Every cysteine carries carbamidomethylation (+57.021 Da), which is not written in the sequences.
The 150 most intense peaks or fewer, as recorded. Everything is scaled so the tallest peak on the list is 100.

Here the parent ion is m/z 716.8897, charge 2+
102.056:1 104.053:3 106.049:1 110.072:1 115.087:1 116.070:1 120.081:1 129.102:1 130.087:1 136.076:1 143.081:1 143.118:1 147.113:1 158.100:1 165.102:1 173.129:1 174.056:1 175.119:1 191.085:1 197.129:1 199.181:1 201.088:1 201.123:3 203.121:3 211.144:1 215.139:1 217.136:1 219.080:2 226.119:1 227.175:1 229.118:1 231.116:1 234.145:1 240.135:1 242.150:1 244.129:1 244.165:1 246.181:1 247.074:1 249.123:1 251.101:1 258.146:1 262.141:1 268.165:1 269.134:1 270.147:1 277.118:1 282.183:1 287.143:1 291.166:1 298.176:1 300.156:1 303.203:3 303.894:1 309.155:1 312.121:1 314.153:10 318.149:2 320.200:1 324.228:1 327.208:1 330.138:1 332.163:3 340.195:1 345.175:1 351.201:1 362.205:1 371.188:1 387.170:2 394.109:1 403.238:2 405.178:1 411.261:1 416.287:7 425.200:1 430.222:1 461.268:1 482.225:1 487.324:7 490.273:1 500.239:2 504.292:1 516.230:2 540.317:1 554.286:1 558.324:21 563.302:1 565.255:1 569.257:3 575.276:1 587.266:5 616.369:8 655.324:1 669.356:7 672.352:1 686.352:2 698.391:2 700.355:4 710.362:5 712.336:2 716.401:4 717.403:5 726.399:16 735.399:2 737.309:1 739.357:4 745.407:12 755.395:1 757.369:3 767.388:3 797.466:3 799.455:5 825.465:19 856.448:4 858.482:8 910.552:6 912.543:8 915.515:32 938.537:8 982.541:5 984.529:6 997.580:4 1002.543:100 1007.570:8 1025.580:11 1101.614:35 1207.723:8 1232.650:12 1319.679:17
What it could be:
1) ISMVSGLEEALGVK 0.99
Theoretical neutral mass: 1431.7643 Da | Cleavages seen: 13 of 13 | Measured neutral mass: 1431.765 Da | Stretches of unproven order: none
Peak annotations: 102.06 (immonium E); 104.05 (immonium M); 129.10 (y1-H2O); 130.09 (y1-NH3); 147.11 (y1); 173.13 (a2); 191.09 (int(SM-CO)); 201.09 (int(EA)); 201.12 (b2); 203.12 (int(MV-CO)); 219.08 (int(SM)); 226.12 (int(VSG-H2O)); 231.12 (int(MV)); 240.14 (int(SGL-H2O)); 242.15 (int(ALG)); 244.13 (int(VSG)); 246.18 (y2); 258.15 (int(SGL)); 300.16 (int(GLE)); 303.20 (y3); 314.15 (b3-H2O); 318.15 (int(SMV)); 332.16 (b3); 405.18 (int(SMVS)); 416.29 (y4); 487.32 (y5); 616.37 (y6); 745.41 (y7); 858.48 (y8); 915.52 (y9); 984.53 (y10-H2O); 1002.54 (y10); 1101.61 (y11); 1232.65 (y12); 1319.68 (y13)

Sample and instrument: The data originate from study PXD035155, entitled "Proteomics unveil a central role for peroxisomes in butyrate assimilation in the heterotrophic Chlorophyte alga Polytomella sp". This one is from Polytomella sp. SAG 198.80. Experimental condition: strain: SAG 198.80; material: cells; medium: HAP medium with acetate (1 gC/L); time: exponential growth phase. Protein cleavage by trypsin. The data come from Q Exactive HF.